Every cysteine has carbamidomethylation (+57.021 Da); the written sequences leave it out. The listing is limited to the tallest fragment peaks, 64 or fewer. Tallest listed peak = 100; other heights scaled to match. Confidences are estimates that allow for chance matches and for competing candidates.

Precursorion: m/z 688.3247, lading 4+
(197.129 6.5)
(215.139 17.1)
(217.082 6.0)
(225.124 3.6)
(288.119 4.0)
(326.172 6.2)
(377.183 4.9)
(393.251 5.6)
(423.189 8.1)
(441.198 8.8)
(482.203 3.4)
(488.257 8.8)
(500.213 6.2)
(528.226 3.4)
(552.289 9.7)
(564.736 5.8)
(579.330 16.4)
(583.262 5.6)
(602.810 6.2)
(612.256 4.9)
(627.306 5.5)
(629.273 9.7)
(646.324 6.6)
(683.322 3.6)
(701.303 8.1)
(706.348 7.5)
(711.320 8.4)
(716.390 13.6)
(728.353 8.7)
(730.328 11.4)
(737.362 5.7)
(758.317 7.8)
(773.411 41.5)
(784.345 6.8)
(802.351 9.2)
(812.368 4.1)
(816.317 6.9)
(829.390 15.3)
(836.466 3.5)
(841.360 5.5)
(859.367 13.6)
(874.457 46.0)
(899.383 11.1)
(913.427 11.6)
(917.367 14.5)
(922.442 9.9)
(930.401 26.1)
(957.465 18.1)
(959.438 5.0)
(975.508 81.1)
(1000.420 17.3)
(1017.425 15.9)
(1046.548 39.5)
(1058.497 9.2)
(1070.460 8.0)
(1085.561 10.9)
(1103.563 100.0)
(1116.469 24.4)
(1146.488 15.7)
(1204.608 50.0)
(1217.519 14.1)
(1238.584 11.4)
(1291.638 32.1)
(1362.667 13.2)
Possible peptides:
- ELTDATFEHDTQASTGATTGHWFVK (prob. 0.99)
Chemical formula: C121H176N32O42
Error: +2.8 ppm
Intensity explained: 63%
Bonds covered: 11 of 24
Protein: Thioredoxin domain-containing protein (BN1205_004650, B9PPS0)
Order not fixed by the main ion series: E1-E8, H9-A13, F23-K25
Peaks accounted for:
ion	m/z
y3++	197.13
a2+	215.14
int(TD)	217.08
b2-H2O+	225.12
int(TDA)	288.12
b3-H2O+	326.17
y3+	393.25
b4-H2O+	441.20
int(HDTQ)	482.20
y8++	488.26
y10++	552.29
y4+	579.33
y11++	602.81
y12++	646.32
y5+	716.39
b13++	730.33
y14-NH3++	737.36
y6+	773.41
y7+	874.46
y17-H2O++	913.43
y17++	922.44
b18-NH3++	930.40
y8+	975.51
y9+	1046.55
y10-H2O+	1085.56
y10+	1103.56
y11+	1204.61
y12+	1291.64

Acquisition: Organisms in this study: Homo sapiens and Toxoplasma gondii RH. Experimental condition: strain: RH AP2XII-1 mAID / AP2XI-2 mAID; material: infected human foreskin fibroblast cells; genotype: AP2XII-1 and AP2XI-2 conditional double knockdown (auxin-inducible degron); treatment: indole-3-acetic acid (AP2 depletion); time: 48 h; medium: DMEM with 10% fetal bovine serum. The protease used was trypsin. Spectrometer: Q Exactive HF.